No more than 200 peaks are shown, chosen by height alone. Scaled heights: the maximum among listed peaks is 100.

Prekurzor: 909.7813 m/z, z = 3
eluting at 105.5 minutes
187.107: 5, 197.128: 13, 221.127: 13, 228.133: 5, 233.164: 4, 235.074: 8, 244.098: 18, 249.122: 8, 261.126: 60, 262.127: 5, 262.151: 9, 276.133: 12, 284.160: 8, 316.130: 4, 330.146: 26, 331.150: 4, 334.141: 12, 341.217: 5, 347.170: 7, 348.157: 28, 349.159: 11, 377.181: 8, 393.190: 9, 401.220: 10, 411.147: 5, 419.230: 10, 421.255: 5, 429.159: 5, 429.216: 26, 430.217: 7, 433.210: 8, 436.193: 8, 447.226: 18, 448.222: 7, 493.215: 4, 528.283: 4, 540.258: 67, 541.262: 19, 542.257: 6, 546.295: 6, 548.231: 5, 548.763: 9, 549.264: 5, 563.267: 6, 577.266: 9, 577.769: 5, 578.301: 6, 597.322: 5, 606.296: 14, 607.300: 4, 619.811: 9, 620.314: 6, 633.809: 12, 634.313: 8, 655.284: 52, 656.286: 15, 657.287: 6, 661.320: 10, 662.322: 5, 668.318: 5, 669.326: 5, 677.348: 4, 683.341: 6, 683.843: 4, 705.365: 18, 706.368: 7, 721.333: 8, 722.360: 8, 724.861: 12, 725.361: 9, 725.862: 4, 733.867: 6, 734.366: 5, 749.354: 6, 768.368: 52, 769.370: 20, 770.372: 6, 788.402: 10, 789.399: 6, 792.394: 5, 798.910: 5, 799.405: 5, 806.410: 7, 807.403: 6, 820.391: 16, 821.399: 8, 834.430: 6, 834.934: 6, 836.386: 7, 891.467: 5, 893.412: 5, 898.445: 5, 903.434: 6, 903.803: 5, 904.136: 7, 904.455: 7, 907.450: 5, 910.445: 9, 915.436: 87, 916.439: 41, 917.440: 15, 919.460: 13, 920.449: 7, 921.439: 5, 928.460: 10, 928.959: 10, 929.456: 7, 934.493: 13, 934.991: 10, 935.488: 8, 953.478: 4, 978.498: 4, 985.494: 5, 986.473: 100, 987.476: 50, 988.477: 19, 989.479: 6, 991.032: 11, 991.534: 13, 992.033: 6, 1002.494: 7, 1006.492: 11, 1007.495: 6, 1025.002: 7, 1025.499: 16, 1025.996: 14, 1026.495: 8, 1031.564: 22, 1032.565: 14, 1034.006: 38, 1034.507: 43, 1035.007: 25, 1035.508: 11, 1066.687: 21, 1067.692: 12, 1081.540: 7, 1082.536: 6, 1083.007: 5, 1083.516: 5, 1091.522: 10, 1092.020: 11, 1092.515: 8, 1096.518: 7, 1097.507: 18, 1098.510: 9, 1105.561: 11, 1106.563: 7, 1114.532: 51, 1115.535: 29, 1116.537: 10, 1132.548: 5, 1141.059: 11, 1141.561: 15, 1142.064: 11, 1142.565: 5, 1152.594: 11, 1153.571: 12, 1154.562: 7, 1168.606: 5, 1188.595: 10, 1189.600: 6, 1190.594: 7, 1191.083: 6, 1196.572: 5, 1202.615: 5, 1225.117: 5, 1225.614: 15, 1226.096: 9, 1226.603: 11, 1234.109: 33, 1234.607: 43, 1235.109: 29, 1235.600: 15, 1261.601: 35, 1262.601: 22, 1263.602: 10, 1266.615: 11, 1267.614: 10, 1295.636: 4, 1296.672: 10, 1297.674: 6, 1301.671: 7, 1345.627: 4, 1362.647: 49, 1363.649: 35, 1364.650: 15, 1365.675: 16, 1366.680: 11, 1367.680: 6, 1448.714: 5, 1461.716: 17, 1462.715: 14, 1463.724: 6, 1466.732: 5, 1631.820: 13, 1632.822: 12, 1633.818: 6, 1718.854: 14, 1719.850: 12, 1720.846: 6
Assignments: y8 986.473, y7 915.436, y4 540.258, b2 261.126, y5 655.284, y6 768.368, y9 1114.532, y8 isotope 987.476, y11 1362.647, y22++ isotope 1234.607, y18++ isotope 1034.507, y7 isotope 916.439, y18++ 1034.006, y11 isotope 1363.649, y10 1261.601, y22++ 1234.109, y22++ 2nd isotope 1235.109, y9 isotope 1115.535, b3 348.157, b4-H2O 429.216, b3-H2O 330.146, y18++ 2nd isotope 1035.007, y10 isotope 1262.601, y6 isotope 769.370, y8 2nd isotope 988.477, y4 isotope 541.262, y9-NH3 1097.507, b4 447.226, y12 1461.716, b13 1365.675, y18-NH3++ 1025.499, y20++ isotope 1141.561, y5 isotope 656.286, y11 2nd isotope 1364.650, y22++ 3rd isotope 1235.600, y7 2nd isotope 917.440, y15 1718.854, internal PNHSGL 606.296, y12 isotope 1462.715, y18-NH3++ isotope 1025.996, internal TF-CO 221.127, y14 1631.820, y16-H2O++ 919.460, b2-CH4SO 197.128, b12++ 633.809, b14-H2O++ 724.861, y15 isotope 1719.850, internal FQ 276.133, y14 isotope 1632.822, internal M[Oxidation]SV 334.141, b12 1266.615, b13 isotope 1366.680, y20++ 1141.059, y20++ 2nd isotope 1142.064, y18++ 3rd isotope 1035.508, y19++ isotope 1092.020, internal PNH 349.159, b12 isotope 1267.614, y16++ 928.460, b6 661.320, a4 419.230, y16++ isotope 928.959, y9 2nd isotope 1116.537, y19++ 1091.522, y10 2nd isotope 1263.602, y9-NH3 isotope 1098.510, b14-H2O++ isotope 725.361, y3 393.190, b11++ 577.266, y2 262.151, internal M[Oxidation]S 235.074, y12-H2O++ 722.360, internal TF 249.122, y19++ 2nd isotope 1092.515, b12++ isotope 634.313, internal M[Oxidation]SVV 433.210, internal PNHS 436.193, y18-NH3++ 2nd isotope 1026.495, internal TFQ 377.181, b3-CH4SO 284.160, internal FQA 347.170, b4-H2O isotope 430.217, y18-H2O++ 1025.002, y21++ 1190.594, y16++ 2nd isotope 929.456, y12 2nd isotope 1463.724, b14++ 733.867, b15++ 807.403, b5 546.295, y15 2nd isotope 1720.846, y14 2nd isotope 1633.818, y6 2nd isotope 770.372, y5 2nd isotope 657.287, b13 2nd isotope 1367.680, b13++ 683.341, y8 3rd isotope 989.479, b14++ isotope 734.366, internal SV 187.107, y20++ 3rd isotope 1142.565, b6-CH4SO 597.322, y20-NH3++ 1132.548, y19-NH3++ isotope 1083.516, b11++ isotope 577.769, b6 isotope 662.322, b12-CH4SO 1202.615, b14-H2O 1448.714, b2 isotope 262.127, b14 1466.732, y19-NH3++ 1083.007, b13++ isotope 683.843, b14-H2O++ 2nd isotope 725.862, b3-H2O isotope 331.150, internal M[Oxidation]SV-H2O 316.130, internal PNHSGL isotope 607.300, b5-H2O 528.283, internal PNHSG 493.215, y11-NH3 1345.627
Leading candidate: IM[Oxidation]SVVDPNHSGLVTFQAFIDFMSR (confidence 99%)
Elemental formula: C122H187N31O36S2
Calculated monoisotopic mass: 2726.3196 Da
Mass error: +0.9 ppm
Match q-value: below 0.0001
Protein match: Alpha-actinin-4 (Actn4, P57780)
Species: Mus musculus
Precursor neutral mass: 2726.322 Da
Order not fixed by the main ion series: I1-M2, P7-N8, S23-R24

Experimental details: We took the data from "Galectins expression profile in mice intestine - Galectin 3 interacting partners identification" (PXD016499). The sample under study is from Mus musculus. Jejunum enterocyte lysates (Triton X-100/NP40); lactose-agarose pull-down with on-bead trypsin/LysC digestion, or Gal3-His Ni-NTA pull-down, SDS-PAGE band, in-gel digestion, StageTip desalting; nanoLC-MS/MS on Q Exactive HF-X or Orbitrap Fusion. Experimental condition: strain: C57BL/6; material: jejunum enterocytes. Peptides were generated by digestion with trypsin. Dissociation method: HCD.